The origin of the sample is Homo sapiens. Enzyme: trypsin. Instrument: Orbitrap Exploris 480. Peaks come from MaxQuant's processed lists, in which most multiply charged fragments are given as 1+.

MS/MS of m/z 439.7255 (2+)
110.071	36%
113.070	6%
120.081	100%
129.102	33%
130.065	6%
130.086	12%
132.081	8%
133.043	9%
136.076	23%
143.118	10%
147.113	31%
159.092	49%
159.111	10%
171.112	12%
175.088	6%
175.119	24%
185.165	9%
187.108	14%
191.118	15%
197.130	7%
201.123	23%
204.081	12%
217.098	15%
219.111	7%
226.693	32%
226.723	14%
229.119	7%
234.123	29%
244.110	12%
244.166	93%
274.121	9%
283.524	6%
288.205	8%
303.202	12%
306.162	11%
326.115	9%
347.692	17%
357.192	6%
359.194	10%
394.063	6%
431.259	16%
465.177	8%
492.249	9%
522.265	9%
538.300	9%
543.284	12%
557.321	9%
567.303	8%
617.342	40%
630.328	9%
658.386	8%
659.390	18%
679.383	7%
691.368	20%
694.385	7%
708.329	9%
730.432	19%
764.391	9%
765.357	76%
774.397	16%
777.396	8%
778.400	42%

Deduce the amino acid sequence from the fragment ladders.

From precursor m/z 439.7255 and charge 2+, the neutral mass comes to 877.436 Da.

y-ion series, C-terminus onward, starting at 19.018 (water plus a proton):
y1 147.113: +128.095 = K
y2 244.166: +97.053 = P
y3 359.194: +115.028 = D
y5 708.329: +349.135 = a gap that fits W + Y (order open)
y6 765.357: +57.028 = G
MH+ - last y ion: 113.09 = L/I

From the N-terminus, the b series, with one proton (1.007) as its origin:
b2 171.112: +170.105 = a gap that fits A + V, or G + L/I (order open)
b3 357.192: +186.080 = W

Given the precursor mass, the b ion at 357.192 and the y ion at 359.194 break bonds that are 163.06 apart: Y

The peptide matched here is IGWYDPK; its mass is calculated as 877.433 Da. Caveat: nothing in these steps tells L from I.

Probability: 99%
Fragment matches:
y2 244.166
y6 765.357
W immonium 159.092
y1-H2O 129.102
y1 147.113
Y immonium 136.076
y1-NH3 130.086
b2 171.112
y3 359.194
a2 143.118
y5 708.329
int(WYD) 465.177
b3 357.192